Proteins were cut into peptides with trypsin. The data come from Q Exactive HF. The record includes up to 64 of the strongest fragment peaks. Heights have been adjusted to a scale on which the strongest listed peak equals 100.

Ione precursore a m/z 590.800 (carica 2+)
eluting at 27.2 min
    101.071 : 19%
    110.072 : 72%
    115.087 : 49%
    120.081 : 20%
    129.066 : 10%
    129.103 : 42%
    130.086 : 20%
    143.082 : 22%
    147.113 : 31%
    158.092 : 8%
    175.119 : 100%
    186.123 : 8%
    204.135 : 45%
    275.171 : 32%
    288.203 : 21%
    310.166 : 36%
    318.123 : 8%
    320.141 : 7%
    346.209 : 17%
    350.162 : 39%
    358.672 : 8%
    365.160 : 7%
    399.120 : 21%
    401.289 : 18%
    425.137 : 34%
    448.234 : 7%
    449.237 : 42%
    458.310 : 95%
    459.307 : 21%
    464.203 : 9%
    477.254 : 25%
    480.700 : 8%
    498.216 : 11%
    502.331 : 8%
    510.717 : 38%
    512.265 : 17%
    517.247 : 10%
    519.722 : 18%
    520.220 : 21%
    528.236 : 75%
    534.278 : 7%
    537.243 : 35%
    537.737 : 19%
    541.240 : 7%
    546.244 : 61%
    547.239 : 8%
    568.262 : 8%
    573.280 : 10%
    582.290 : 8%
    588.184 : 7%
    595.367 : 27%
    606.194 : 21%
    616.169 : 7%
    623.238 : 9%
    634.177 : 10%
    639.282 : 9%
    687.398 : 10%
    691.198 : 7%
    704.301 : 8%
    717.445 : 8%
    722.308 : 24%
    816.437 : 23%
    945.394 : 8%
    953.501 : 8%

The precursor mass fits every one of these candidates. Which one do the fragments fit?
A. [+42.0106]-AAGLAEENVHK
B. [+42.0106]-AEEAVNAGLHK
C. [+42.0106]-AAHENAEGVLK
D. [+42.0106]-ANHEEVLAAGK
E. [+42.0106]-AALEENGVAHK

D, that is, [+42.0106]-ANHEEVLAAGK. Looking at matched b and y ions, we get 2 for A, 2 for B, 2 for C, 12 for D and 2 for E.

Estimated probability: 85%
Labelled peaks:
mz,ion
110.072,imm H
129.103,y1-H2O
130.086,y1-NH3
147.113,y1
186.123,y2-H2O
204.135,y2
275.171,y3
346.209,y4
365.160,b3
477.254,y9^2
534.278,y10^2
582.290,parent-NH3^2
623.238,b5
687.398,y7
704.301,b6-H2O
722.308,b6
816.437,y8
953.501,y9